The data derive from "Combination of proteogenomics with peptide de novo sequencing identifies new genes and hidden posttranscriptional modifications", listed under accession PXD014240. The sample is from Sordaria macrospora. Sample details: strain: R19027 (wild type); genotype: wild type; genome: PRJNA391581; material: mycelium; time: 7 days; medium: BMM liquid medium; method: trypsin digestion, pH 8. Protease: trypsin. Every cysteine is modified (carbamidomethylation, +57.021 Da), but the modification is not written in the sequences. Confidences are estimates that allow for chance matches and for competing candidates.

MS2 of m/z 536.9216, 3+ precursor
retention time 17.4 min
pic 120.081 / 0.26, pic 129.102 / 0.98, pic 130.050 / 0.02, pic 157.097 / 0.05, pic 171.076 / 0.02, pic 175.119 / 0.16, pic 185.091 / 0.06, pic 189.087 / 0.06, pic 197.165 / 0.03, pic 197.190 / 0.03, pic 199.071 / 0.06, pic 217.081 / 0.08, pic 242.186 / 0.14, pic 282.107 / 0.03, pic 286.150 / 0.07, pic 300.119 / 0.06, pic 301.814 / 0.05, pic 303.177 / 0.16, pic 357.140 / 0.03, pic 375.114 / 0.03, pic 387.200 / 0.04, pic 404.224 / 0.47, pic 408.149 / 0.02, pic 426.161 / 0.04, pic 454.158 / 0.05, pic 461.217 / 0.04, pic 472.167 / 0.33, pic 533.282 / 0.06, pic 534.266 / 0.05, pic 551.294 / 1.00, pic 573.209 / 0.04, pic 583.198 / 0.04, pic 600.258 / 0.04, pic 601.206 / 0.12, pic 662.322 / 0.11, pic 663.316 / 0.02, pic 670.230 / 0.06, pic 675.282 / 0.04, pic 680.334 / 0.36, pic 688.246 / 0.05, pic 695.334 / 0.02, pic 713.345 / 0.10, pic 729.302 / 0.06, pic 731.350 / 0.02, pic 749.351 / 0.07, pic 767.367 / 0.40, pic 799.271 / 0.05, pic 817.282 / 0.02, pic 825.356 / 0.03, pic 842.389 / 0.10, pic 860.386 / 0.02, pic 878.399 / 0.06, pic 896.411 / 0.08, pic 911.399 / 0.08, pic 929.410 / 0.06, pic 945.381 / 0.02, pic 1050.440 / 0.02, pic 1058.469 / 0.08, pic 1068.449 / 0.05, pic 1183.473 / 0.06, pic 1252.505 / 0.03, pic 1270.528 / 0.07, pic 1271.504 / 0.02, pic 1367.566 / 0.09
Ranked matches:
- LKPSN[Deamidated]GDESEFTQR	95%
Mods: deamidation on N5; Calculated mass: 1607.7427 Da; Bonds covered: 11 of 13; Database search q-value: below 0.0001; Source protein: UTP--glucose-1-phosphate uridylyltransferase (SMACR_04810, A0A8S8ZWD4); Precursor neutral mass: 1607.743 Da
Fragment matches: 175.119 is y1; 303.177 is y2; 404.224 is y3; 551.294 is y4; 680.334 is y5; 767.367 is y6; 896.411 is y7; 1068.449 is y9; 1183.473 is y10; 1270.528 is y11; 1367.566 is y12; 242.186 is b2; 713.345 is b7; 842.389 is b8; 929.410 is b9; 1058.469 is b10; 286.150 is y2-NH3; 387.200 is y3-NH3; 533.282 is y4-H2O; 534.266 is y4-NH3; 662.322 is y5-H2O; 663.316 is y5-NH3; 749.351 is y6-H2O; 878.399 is y7-H2O; 1050.440 is y9-H2O; 1252.505 is y11-H2O; 675.282 is y12-H2O++; 695.334 is b7-H2O; 825.356 is b8-NH3; 911.399 is b9-H2O; 157.097 is internal PS-CO; 185.091 is internal PS; 189.087 is internal ES-CO; 199.071 is internal ES-H2O; 217.081 is internal ES; 282.107 is internal PSN[Deamidated]-H2O; 300.119 is internal PSN[Deamidated]; 357.140 is internal PSN[Deamidated]G; 375.114 is internal SN[Deamidated]GD; 472.167 is internal PSN[Deamidated]GD; 601.206 is internal PSN[Deamidated]GDE; 120.081 is imm. F